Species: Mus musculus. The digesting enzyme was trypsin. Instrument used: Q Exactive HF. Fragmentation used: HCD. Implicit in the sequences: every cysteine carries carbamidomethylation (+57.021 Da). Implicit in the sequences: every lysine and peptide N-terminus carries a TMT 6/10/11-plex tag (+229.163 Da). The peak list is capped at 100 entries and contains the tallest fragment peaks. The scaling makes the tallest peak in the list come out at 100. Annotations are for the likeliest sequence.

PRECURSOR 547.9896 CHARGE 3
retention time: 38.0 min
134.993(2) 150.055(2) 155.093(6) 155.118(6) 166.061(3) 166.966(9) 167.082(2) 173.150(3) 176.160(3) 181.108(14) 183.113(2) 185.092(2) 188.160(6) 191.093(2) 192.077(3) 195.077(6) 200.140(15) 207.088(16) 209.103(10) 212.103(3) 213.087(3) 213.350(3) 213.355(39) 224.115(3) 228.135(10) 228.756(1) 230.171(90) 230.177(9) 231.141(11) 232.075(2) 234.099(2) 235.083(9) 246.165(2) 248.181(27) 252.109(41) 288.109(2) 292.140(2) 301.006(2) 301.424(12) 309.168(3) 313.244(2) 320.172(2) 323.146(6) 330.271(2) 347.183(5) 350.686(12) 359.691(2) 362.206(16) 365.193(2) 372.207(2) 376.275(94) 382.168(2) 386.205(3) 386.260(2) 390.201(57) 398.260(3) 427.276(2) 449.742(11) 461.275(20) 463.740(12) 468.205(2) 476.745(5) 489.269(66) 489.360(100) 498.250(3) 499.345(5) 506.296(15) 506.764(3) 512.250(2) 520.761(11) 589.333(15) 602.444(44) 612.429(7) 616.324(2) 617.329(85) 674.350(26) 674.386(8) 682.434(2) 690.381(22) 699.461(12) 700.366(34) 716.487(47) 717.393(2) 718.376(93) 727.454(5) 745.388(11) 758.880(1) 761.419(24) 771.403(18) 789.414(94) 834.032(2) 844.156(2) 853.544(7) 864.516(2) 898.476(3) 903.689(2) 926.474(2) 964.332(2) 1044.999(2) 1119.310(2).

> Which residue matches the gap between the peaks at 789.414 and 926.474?
The gap amounts to 137.060; the matching residue is histidine (H) at residue mass 137.059.

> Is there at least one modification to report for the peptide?
No modification to report.

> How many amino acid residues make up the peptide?
The peptide is 10 residues long.

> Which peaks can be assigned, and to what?
181.108: int(AH-28)
200.140: int(VQ-28)
209.103: int(AH)
224.115: int(HN-28)
228.135: int(VQ)
230.171: intact tag
252.109: int(HN)
323.146: int(AHN)
362.206: a1
365.193: int(HNI)
376.275: y1
390.201: b1
427.276: y5^2
461.275: a2
463.740: b6^2
489.269: b2
489.360: y2
512.250: b7-17^2
520.761: b7^2
589.333: a3
602.444: y3
617.329: b3
690.381: a4
699.461: y4-17
700.366: b4-18
716.487: y4
718.376: b4
761.419: a5
771.403: b5-18
789.414: b5
853.544: y5
898.476: a6
926.474: b6

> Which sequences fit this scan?
#1 CVQTAHNILK | 99%

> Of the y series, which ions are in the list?
y1, y2, y3, y4 and y5.